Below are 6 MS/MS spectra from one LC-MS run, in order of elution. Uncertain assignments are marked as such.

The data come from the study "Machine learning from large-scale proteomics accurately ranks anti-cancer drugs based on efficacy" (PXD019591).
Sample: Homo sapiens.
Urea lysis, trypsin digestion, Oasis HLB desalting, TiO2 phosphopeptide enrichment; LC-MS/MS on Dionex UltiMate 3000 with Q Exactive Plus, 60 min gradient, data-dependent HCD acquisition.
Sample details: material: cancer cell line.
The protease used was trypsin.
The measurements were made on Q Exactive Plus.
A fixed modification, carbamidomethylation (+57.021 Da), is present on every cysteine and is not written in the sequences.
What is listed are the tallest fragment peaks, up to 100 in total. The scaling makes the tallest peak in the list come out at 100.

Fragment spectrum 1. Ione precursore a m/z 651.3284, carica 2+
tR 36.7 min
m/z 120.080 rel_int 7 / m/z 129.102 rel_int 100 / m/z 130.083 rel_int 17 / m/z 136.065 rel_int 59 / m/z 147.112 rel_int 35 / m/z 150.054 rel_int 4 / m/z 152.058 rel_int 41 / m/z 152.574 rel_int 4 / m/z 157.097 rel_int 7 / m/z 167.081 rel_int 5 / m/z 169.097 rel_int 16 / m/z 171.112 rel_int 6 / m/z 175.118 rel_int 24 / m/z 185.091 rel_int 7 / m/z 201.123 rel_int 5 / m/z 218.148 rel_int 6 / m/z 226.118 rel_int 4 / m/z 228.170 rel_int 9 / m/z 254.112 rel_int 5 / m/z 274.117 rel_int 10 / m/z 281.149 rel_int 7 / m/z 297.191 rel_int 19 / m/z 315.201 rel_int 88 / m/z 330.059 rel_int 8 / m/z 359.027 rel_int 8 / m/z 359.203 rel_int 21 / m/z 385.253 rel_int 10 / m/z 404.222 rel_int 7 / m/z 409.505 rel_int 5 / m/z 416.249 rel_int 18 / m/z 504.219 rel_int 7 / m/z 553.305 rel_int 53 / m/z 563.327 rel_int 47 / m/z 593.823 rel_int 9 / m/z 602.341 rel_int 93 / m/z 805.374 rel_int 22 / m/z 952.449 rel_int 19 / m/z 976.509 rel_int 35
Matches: {"KVS[+79.9663]LNTYTPAK": 0.90, "KVSLNT[+79.9663]YTPAK": 0.05}
These differ only in where the modification sits.
PTMs: phosphorylation on S3; Source protein: Inositol hexakisphosphate and diphosphoinositol-pentakisphosphate kinase 2 (PPIP5K2, O43314); Species: Homo sapiens
Fragment assignments (top candidate):
| m/z | ion |
|---|---|
| 129.10 | y1-H2O |
| 147.11 | y1 |
| 201.12 | y2-NH3 |
| 218.15 | y2 |
| 228.17 | b2 |
| 297.19 | b3-H3PO4 |
| 315.20 | y3 |
| 416.25 | y4 |
| 602.34 | precursor-H3PO4++ |
| 976.51 | y9-H3PO4 |

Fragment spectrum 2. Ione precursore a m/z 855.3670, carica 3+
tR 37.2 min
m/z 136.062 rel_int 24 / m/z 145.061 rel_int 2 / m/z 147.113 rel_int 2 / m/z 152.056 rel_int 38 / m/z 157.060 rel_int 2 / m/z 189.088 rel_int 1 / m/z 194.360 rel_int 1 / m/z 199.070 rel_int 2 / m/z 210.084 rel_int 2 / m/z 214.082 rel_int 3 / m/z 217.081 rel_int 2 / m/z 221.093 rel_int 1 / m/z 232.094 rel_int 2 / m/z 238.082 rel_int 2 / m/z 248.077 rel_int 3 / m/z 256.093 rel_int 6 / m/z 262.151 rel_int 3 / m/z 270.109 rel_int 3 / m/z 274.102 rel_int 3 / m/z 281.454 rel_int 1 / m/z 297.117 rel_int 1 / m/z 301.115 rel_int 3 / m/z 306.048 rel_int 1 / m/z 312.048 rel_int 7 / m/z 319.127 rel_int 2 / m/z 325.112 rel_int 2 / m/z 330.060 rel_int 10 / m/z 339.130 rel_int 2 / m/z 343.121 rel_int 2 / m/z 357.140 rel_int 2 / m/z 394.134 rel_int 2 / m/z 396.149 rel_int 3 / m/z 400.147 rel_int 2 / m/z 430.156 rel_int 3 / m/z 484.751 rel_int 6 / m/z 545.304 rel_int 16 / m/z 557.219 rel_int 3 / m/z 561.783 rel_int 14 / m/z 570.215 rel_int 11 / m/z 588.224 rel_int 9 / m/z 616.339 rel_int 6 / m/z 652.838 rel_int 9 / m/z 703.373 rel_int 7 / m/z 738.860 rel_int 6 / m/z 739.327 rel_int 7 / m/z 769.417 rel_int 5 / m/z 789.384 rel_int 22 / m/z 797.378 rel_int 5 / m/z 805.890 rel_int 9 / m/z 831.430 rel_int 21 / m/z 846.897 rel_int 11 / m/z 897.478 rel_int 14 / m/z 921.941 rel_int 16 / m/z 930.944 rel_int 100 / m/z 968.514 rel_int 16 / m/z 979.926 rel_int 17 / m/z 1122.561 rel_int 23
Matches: {"SSGSEGTPADTGDLS[+79.9663]PGHGASAPSVSR": 0.99}
PTMs: phosphorylation on S15; Source protein: PWWP domain-containing protein 2B (PWWP2B, Q6NUJ5); Species: Homo sapiens
Fragment assignments:
| m/z | ion |
|---|---|
| 145.06 | internal SG |
| 157.06 | b2-H2O |
| 189.09 | internal SE-CO |
| 199.07 | internal SE-H2O |
| 214.08 | b3-H2O |
| 217.08 | internal SE |
| 232.09 | b3 |
| 256.09 | internal GSE-H2O |
| 262.15 | y2 |
| 274.10 | internal GSE |
| 301.12 | b4-H2O |
| 319.13 | b4 |
| 430.16 | b5-H2O |
| 484.75 | y10++ |
| 545.30 | y5 |
| 557.22 | internal PADTGD |
| 561.78 | y12++ |
| 588.22 | b7-H2O |
| 616.34 | y6 |
| 652.84 | y14-H3PO4++ |
| 703.37 | y7 |
| 738.86 | y16-H3PO4++ |
| 789.38 | y17-H3PO4++ |
| 831.43 | y9 |
| 846.90 | y18-H3PO4++ |
| 930.94 | y20-H3PO4++ |
| 979.93 | y20++ |
| 1122.56 | y12 |

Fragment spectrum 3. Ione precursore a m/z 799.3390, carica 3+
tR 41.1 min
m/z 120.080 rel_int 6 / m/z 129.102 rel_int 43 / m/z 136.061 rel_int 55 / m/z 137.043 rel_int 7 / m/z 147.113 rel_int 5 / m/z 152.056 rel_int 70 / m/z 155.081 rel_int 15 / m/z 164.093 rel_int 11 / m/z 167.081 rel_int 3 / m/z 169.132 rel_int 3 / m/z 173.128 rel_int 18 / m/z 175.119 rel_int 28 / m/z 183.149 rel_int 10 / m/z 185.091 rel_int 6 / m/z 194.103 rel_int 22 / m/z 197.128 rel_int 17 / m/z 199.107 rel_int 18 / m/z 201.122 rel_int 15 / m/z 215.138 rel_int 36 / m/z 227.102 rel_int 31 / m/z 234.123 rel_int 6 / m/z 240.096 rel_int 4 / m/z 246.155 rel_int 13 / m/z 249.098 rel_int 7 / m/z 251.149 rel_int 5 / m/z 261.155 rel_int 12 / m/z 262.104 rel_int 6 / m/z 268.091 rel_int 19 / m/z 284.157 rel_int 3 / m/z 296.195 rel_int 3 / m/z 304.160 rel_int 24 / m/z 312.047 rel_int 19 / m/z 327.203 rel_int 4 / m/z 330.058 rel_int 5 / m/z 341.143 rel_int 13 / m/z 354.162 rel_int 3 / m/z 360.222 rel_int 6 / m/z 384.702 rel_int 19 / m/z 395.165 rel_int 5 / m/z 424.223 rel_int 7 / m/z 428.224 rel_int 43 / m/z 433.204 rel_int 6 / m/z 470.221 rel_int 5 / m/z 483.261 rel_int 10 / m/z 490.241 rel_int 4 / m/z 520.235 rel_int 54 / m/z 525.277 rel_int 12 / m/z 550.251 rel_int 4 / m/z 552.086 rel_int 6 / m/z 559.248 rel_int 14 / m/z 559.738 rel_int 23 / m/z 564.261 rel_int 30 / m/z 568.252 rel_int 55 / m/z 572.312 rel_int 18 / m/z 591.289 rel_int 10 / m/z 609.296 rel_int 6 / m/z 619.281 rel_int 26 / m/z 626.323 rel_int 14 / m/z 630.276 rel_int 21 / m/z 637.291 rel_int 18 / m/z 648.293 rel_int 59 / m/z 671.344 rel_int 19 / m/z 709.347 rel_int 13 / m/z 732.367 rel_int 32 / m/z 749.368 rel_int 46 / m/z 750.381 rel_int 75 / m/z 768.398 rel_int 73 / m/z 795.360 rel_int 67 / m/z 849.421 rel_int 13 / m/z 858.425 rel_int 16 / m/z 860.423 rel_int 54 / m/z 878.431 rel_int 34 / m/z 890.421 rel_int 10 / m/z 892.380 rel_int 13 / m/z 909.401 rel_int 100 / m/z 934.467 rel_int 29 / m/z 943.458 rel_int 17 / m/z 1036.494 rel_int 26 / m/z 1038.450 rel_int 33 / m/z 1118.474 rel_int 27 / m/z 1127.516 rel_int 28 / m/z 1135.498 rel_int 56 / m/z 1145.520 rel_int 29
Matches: {"ELEQHIQTS[+79.9663]DPENFQSEER": 0.80, "ELEQHIQT[+79.9663]SDPENFQSEER": 0.20}
These differ only in where the modification sits.
Source protein: Ubiquitin carboxyl-terminal hydrolase 47 (USP47, Q96K76); Species: Homo sapiens
Fragment assignments (top candidate):
| m/z | ion |
|---|---|
| 120.08 | Imm-F |
| 175.12 | y1 |
| 199.11 | internal PE-CO |
| 215.14 | a2 |
| 227.10 | internal PE |
| 251.15 | internal HI |
| 304.16 | y2 |
| 341.14 | internal PEN |
| 354.16 | b3-H2O |
| 395.17 | internal EQH |
| 433.20 | y3 |
| 490.24 | b8++ |
| 520.24 | y4 |
| 559.25 | y9-H2O++ |
| 559.74 | y9-NH3++ |
| 568.25 | y9++ |
| 609.30 | a5 |
| 619.28 | b5-H2O |
| 630.28 | y5-H2O |
| 637.29 | b5 |
| 648.29 | y5 |
| 732.37 | b6-H2O |
| 750.38 | b6 |
| 795.36 | y6 |
| 860.42 | b7-H2O |
| 878.43 | b7 |
| 892.38 | y7-NH3 |
| 909.40 | y7 |
| 1038.45 | y8 |
| 1118.47 | y9-NH3 |
| 1135.50 | y9 |

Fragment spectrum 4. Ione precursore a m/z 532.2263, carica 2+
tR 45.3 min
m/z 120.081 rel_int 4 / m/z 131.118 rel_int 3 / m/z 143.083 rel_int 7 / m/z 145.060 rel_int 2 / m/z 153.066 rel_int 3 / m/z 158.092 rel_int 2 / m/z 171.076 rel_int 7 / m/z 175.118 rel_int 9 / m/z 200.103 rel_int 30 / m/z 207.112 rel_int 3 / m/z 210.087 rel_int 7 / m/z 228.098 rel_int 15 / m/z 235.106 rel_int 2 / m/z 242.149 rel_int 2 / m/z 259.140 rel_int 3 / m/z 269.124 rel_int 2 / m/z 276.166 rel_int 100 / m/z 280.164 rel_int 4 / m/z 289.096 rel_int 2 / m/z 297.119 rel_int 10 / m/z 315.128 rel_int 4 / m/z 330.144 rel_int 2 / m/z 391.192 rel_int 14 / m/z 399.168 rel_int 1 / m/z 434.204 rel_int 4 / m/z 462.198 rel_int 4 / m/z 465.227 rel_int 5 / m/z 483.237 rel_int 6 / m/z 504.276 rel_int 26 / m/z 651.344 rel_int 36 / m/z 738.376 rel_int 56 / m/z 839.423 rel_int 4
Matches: {"GS[+79.9663]TSFLDTR": 0.90, "GST[+79.9663]SFLDTR": 0.05}
These differ only in where the modification sits.
PTMs: phosphorylation on S2; Source protein: Carabin (TBC1D10C, Q8IV04); Species: Homo sapiens
Fragment assignments (top candidate):
| m/z | ion |
|---|---|
| 120.08 | Imm-F |
| 158.09 | y1-NH3 |
| 175.12 | y1 |
| 207.11 | internal SF-CO |
| 228.10 | b3-H3PO4 |
| 235.11 | internal SF |
| 259.14 | y2-NH3 |
| 276.17 | y2 |
| 315.13 | b4-H3PO4 |
| 391.19 | y3 |
| 462.20 | b5-H3PO4 |
| 483.24 | precursor-H3PO4++ |
| 504.28 | y4 |
| 651.34 | y5 |
| 738.38 | y6 |
| 839.42 | y7 |

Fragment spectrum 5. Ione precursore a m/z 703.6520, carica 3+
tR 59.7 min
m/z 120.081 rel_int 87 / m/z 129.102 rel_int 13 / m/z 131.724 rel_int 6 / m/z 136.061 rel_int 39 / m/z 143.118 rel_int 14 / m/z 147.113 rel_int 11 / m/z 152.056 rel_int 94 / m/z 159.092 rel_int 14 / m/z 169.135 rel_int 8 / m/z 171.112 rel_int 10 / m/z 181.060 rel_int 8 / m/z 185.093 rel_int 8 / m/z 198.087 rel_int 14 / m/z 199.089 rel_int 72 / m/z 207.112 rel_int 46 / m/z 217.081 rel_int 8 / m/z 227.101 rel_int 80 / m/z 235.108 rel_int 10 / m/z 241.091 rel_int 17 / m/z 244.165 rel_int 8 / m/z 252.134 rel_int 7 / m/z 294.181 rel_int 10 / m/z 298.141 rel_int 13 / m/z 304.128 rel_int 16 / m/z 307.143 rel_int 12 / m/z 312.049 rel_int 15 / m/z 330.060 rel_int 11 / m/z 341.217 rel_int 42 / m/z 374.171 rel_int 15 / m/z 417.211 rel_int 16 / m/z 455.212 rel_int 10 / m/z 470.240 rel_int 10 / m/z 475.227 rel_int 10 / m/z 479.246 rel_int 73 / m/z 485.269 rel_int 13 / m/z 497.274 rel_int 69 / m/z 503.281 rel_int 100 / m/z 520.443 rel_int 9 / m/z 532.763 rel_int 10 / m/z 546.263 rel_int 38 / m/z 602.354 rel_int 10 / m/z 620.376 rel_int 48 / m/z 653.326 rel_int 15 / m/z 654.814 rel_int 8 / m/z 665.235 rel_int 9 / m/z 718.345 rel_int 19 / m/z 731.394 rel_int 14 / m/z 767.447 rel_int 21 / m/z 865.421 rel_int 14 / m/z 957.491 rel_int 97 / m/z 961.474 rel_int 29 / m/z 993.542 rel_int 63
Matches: {"SFS[+79.9663]LSSNFTTPEEVPTGTK": 0.30, "SFSLSSNFTT[+79.9663]PEEVPTGTK": 0.20, "SFSLSS[+79.9663]NFTTPEEVPTGTK": 0.10, "SFSLSSNFT[+79.9663]TPEEVPTGTK": 0.10}
These differ only in where the modification sits.
Fragment assignments (top candidate):
| m/z | ion |
|---|---|
| 120.08 | Imm-F |
| 129.10 | y1-H2O |
| 147.11 | y1 |
| 207.11 | a2 |
| 235.11 | b2 |
| 304.13 | b3-H3PO4 |
| 417.21 | b4-H3PO4 |
| 455.21 | internal PEEV |
| 470.24 | y9-H2O++ |
| 479.25 | y9++ |
| 485.27 | y5-H2O |
| 503.28 | y5 |
| 602.35 | y6 |
| 731.39 | y7 |
| 957.49 | y9 |

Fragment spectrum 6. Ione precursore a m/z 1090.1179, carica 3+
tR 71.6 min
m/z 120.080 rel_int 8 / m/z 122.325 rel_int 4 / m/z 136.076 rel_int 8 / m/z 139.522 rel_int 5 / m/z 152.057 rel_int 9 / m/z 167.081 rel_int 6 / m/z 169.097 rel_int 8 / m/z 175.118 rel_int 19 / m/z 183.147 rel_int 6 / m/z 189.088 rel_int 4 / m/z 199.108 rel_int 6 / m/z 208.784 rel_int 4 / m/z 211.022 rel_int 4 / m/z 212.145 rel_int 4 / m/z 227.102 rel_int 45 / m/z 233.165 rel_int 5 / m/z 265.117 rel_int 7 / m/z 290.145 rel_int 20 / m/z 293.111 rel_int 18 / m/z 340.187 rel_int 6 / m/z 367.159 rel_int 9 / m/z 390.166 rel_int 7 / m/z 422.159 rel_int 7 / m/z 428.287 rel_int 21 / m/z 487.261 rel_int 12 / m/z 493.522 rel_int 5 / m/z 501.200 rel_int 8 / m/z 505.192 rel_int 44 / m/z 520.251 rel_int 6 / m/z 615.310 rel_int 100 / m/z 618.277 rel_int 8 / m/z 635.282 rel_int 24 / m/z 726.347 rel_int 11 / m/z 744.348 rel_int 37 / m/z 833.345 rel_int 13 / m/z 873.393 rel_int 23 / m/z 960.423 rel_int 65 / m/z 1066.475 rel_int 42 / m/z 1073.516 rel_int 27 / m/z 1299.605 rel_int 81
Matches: {"YEEPEYDIPAFGFDS[+79.9663]EPELSEEPVEDR": 0.85}
PTMs: phosphorylation on S15; Source protein: SH3 and PX domain-containing protein 2A (SH3PXD2A, Q5TCZ1); Species: Homo sapiens
Fragment assignments:
| m/z | ion |
|---|---|
| 120.08 | Imm-F |
| 136.08 | Imm-Y |
| 169.10 | internal PA |
| 175.12 | y1 |
| 199.11 | internal EP-CO |
| 227.10 | internal EP |
| 265.12 | a2 |
| 290.15 | y2 |
| 293.11 | b2 |
| 340.19 | internal PEL |
| 390.17 | internal PEY |
| 422.16 | b3 |
| 501.20 | b4-H2O |
| 505.19 | internal PEYD |
| 520.25 | internal PAFGF |
| 615.31 | y5 |
| 618.28 | internal PEYDI |
| 635.28 | internal PAFGFD |
| 726.35 | y6-H2O |
| 744.35 | y6 |
| 873.39 | y7 |
| 960.42 | y8 |
| 1066.48 | y19-H3PO4++ |
| 1073.52 | y9 |
| 1299.61 | y11 |